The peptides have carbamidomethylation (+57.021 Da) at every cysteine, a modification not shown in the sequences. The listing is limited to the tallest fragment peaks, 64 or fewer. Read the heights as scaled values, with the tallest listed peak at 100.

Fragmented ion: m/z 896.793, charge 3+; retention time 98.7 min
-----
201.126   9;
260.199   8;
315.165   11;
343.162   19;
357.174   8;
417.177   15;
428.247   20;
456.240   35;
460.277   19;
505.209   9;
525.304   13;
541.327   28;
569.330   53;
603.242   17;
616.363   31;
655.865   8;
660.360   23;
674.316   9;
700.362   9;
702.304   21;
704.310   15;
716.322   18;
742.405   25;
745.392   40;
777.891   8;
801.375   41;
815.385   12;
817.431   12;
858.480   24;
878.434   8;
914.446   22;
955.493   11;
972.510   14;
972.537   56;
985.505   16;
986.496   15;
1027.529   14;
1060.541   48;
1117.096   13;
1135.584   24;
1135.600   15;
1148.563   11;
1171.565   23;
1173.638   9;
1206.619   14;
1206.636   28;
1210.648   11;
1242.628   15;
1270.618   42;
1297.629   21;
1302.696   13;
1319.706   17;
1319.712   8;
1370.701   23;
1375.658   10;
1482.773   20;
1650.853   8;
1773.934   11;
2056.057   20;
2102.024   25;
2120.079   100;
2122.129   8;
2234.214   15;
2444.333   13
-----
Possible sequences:
1) DGAVLLPM[+15.9949]TAGEVVLAYNLEGVAELK: fairly high, 90%
Monoisotopic mass: 2687.4092 Da
Backbone bonds with an ion: 14 of 25
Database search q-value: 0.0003
Fragment assignments: 2120.079 [y20] | 972.537 [y9] | 569.330 [b6] | 1060.541 [y20^2+] | 1270.618 [b13] | 456.240 [b5] | 616.363 [y6] | 1206.636 [y11] | 541.327 [y5-18] | 858.480 [y8] | 660.360 [y12^2+] | 1171.565 [b12] | 2056.057 [b20-17] | 428.247 [a5] | 1482.773 [b15] | 460.277 [y4] | 343.162 [b4] | 603.242 [int(PM[+15.9949]TAGE)] | 985.505 [b10] | 417.177 [int(PM[+15.9949]TA)] | 1135.600 [y10] | 1302.696 [y12-17] | 1117.096 [y21^2+] | 315.165 [a4] | 955.493 [y9-17] | 1173.638 [y22^2+] | 260.199 [y2] | 357.174 [int(NLE)] | 1319.712 [y12]

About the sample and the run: Enzyme: trypsin. Tandem mass spectra were obtained on timsTOF Pro.